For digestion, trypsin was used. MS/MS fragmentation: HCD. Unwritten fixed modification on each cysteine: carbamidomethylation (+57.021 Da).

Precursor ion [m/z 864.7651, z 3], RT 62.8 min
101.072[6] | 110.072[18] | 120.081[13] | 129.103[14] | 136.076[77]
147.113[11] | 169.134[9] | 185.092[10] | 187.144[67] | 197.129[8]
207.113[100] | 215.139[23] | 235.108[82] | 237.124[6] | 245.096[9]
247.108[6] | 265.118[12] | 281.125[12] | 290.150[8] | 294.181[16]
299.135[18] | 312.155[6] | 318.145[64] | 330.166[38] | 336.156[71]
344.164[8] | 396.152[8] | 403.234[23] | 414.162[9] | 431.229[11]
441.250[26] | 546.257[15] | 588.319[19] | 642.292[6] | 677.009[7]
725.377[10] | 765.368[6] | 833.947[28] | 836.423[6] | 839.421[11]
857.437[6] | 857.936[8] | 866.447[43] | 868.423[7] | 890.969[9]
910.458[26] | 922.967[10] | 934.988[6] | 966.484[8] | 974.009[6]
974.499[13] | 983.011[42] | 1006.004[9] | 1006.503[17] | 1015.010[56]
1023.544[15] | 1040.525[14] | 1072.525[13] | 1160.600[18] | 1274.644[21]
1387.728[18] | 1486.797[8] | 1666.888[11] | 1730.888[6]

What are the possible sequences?
  AYTIDPSNPM[Oxidation]VLNHLANHFFFK (99%)

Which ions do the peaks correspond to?
110.072 (immonium H), 120.081 (immonium F), 129.103 (y1-18), 136.076 (immonium Y), 147.113 (y1), 185.092 (int. PS), 187.144 (int. TI-28), 197.129 (int. TI-18), 207.113 (a2), 215.139 (int. TI), 235.108 (b2), 237.124 (int. YT-28), 245.096 (int. PM[Oxidation]), 247.108 (int. YT-18), 265.118 (int. YT), 281.125 (int. PSN-18), 294.181 (y2), 299.135 (int. PSN), 312.155 (int. TID-18), 318.145 (b3-18), 330.166 (int. TID), 336.156 (b3), 344.164 (int. PM[Oxidation]V), 414.162 (int. DPSN), 431.229 (b4-18), 441.250 (y3), 546.257 (b5-18), 588.319 (y4), 642.292 (int. PSNPM[Oxidation]V), 725.377 (y5), 839.421 (y6), 857.437 (y14-17^2), 857.936 (y14-17^2+i), 868.423 (b16-18^2), 890.969 (y15-64^2), 910.458 (y7), 922.967 (y15^2), 966.484 (y16^2), 983.011 (y17-64^2), 1006.004 (y17-18^2), 1006.503 (y17-18^2+i), 1015.010 (y17^2), 1023.544 (y8), 1040.525 (y18-64^2), 1072.525 (y18^2), 1160.600 (y9), 1274.644 (y10), 1387.728 (y11), 1486.797 (y12), 1666.888 (y14-64), 1730.888 (y14)

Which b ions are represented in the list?
b2 and b3.

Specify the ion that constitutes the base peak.
m/z 207.113 = a2; the first 2 residues (AY), charge 1+, minus CO.